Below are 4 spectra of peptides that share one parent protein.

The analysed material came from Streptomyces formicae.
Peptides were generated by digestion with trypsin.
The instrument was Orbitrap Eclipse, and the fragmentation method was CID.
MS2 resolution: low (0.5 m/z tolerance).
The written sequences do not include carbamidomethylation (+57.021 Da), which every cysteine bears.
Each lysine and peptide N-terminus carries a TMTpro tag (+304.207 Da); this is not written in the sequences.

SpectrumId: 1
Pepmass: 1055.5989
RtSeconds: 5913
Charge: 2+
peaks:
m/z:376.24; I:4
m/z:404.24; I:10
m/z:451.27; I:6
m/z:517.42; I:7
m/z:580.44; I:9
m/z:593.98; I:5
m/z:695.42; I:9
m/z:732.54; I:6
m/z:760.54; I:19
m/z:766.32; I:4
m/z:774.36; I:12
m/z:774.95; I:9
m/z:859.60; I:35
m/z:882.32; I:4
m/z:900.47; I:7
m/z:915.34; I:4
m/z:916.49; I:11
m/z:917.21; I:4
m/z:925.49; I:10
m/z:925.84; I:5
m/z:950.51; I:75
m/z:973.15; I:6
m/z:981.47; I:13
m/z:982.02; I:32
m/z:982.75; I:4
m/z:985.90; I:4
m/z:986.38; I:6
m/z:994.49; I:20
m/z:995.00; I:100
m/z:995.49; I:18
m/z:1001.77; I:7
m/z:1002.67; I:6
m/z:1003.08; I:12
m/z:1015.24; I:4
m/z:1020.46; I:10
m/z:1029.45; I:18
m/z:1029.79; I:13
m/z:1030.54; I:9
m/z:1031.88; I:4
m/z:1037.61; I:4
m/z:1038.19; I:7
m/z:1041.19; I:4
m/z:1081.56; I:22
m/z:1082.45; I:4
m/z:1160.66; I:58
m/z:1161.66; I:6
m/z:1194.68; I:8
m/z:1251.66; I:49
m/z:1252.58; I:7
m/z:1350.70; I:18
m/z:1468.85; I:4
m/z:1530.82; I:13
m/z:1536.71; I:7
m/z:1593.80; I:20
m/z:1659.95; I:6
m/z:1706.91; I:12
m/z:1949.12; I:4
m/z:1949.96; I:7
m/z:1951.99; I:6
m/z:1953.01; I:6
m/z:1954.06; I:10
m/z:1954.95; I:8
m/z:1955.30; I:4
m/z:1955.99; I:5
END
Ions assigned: 451.27: y1 +K, 580.44: y2 +E, 695.42: y3 +D, 766.32: y4 +A, 950.51: y6 +PS, 1081.56: y7 +M, 1194.68: y8 +L, 1251.66: y9 +G, 1350.70: y10 +V, 1536.71: y11 +W, 1593.80: y12 +G, 1706.91: y13 +L, 404.24: b1 +V, 517.42: b2 +L, 760.54: b4 +GW, 859.60: b5 +V, 916.49: b6 +G, 1029.79: b7 +L, 1160.66: b8 +M, 1530.82: b12, 1659.95: b13 +E, 376.24: a1, 732.54: a4, 1082.45: y7 M+1, 1161.66: b8 M+1, 1252.58: y9 M+1
Best candidate: VLGWVGLMPSADEK
Match confidence: 0.99

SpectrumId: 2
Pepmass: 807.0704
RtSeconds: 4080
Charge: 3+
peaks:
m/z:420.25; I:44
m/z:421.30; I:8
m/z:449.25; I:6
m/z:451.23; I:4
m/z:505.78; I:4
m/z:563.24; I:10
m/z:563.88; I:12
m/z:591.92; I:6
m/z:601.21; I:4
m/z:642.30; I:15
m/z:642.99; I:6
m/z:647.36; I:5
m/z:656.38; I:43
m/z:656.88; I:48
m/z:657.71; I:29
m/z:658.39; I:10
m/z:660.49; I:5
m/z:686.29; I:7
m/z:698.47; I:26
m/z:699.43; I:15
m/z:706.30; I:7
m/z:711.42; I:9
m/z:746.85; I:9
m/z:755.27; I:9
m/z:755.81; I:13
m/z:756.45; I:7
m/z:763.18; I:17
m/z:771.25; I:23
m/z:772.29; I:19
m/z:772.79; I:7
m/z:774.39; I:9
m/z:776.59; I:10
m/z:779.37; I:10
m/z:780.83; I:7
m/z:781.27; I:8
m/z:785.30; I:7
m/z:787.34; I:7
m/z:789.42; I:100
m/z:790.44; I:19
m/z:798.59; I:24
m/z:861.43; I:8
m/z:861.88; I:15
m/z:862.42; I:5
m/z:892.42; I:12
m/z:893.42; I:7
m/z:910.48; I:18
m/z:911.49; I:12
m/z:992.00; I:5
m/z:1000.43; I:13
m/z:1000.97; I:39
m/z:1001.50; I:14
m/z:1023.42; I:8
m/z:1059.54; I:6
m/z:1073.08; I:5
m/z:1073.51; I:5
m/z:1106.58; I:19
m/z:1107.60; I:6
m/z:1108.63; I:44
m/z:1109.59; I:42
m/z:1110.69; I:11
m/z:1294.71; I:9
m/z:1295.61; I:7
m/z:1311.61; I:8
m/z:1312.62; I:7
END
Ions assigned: 601.21: y5, 698.47: y6 +P, 910.48: y8 +PD, 1108.63: y10 +PT, 1294.71: y12 +GE, 1000.97: y18 2+, 420.25: b1 +D, 711.42: b4 +PGH, 449.25: b5 2+ +W, 505.78: b6 2+ +L, 563.24: b7 2+ +D, 591.92: b8 2+ +G, 1311.61: b9 +E, 656.38: b9 2+, 755.81: b11 2+ +PT, 861.88: b13 2+ +PD, 892.42: y8-H2O, 421.30: b1 M+1, 699.43: y6 M+1, 911.49: y8 M+1, 1295.61: y12 M+1, 1312.62: b9 M+1
Best candidate: DPGHWLDGEPTPDPNAIQR
Match confidence: 0.99

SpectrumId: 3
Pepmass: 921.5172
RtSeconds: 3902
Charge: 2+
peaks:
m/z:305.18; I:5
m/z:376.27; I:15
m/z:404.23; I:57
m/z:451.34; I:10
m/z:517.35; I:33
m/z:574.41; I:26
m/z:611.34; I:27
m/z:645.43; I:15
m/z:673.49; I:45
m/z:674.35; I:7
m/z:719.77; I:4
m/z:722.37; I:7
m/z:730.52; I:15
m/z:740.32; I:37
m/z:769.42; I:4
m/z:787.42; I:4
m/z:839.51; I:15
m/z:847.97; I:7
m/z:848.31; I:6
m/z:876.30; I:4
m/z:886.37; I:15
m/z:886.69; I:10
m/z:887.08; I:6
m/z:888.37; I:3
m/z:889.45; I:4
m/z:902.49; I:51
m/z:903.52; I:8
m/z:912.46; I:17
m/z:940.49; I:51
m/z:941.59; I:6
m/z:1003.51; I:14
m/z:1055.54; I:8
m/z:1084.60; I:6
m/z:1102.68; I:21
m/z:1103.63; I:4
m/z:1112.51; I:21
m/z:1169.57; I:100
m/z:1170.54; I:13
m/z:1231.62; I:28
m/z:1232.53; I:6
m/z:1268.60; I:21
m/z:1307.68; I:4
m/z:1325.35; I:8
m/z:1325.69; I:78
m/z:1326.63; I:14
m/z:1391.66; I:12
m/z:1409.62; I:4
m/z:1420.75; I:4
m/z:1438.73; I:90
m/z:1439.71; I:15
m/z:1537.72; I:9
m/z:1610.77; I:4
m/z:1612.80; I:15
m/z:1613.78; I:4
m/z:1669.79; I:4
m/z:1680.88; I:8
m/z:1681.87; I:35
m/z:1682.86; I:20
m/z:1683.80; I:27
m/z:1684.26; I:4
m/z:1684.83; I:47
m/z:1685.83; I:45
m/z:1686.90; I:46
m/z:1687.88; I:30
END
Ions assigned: 451.34: y1 +K, 611.34: y2 +C, 740.32: y3 +E, 839.51: y4 +V, 940.49: y5 +T, 1055.54: y6 +D, 1112.51: y7 +G, 1169.57: y8 +G, 1268.60: y9 +V, 1325.69: y10 +G, 1438.73: y11 +I, 719.77: y11 2+, 404.23: b1 +V, 517.35: b2 +I, 574.41: b3 +G, 673.49: b4 +V, 730.52: b5 +G, 787.42: b6 +G, 902.49: b7 +D, 1003.51: b8 +T, 1102.68: b9 +V, 1231.62: b10 +E, 1391.66: b11 +C, 722.37: y3-H2O, 1307.68: y10-H2O, 1420.75: y11-H2O, 769.42: b6-H2O, 1084.60: b9-H2O, 376.27: a1, 645.43: a4, 912.46: prec-H2O 2+, 674.35: b4 M+1, 903.52: b7 M+1, 941.59: y5 M+1, 1103.63: b9 M+1, 1170.54: y8 M+1, 1232.53: b10 M+1, 1326.63: y10 M+1, 1439.71: y11 M+1
Best candidate: VIGVGGDTVECK
Match confidence: 0.99

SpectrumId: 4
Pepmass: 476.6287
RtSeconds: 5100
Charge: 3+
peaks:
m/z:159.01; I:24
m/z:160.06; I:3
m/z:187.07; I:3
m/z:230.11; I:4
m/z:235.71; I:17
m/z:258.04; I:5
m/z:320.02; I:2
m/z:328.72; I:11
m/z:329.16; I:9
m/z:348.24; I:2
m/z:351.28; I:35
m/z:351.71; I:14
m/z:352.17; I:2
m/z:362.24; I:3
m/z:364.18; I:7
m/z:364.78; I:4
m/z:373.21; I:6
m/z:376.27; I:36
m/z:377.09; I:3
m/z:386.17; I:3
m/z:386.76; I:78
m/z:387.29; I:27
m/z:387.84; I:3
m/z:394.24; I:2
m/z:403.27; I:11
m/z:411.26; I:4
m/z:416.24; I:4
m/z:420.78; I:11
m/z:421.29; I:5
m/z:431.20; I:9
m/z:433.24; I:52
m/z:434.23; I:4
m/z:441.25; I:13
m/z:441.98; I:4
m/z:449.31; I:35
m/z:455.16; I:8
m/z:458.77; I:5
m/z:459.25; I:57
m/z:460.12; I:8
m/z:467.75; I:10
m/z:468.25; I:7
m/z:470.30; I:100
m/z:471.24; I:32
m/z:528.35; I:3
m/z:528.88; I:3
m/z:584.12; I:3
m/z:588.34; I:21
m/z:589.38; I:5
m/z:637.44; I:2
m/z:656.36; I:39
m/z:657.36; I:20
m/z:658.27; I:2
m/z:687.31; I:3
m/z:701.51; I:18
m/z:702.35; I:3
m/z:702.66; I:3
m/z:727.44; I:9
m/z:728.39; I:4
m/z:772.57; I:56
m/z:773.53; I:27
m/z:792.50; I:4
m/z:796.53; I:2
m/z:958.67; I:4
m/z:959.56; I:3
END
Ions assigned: 373.21: y3 +PTR, 470.30: y4 +P, 235.71: y4 2+, 656.36: y5 +W, 328.72: y5 2+, 727.44: y6 +A, 364.18: y6 2+, 420.78: y7 2+ +I, 376.27: b1 +A, 588.34: b3 +IV, 701.51: b4 +I, 351.28: b4 2+, 772.57: b5 +A, 386.76: b5 2+, 958.67: b6 +W, 528.35: b7 2+ +P, 348.24: a1, 159.01: Imm-W, 377.09: b1 M+1, 471.24: y4 M+1, 589.38: b3 M+1, 657.36: y5 M+1, 702.35: b4 M+1, 728.39: y6 M+1, 773.53: b5 M+1
Best candidate: AIVIAWPPTR
Match confidence: 0.99

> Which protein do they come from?
Signal peptidase I (KY5_5782, A0A291QG76).

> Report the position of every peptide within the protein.
DPGHWLDGEPTPDPNAIQR (34-52), VLGWVGLMPSADEK (53-66), VIGVGGDTVECK (72-83), AIVIAWPPTR (159-168).

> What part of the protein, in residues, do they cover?
24% of the protein: 55 of 227 residues.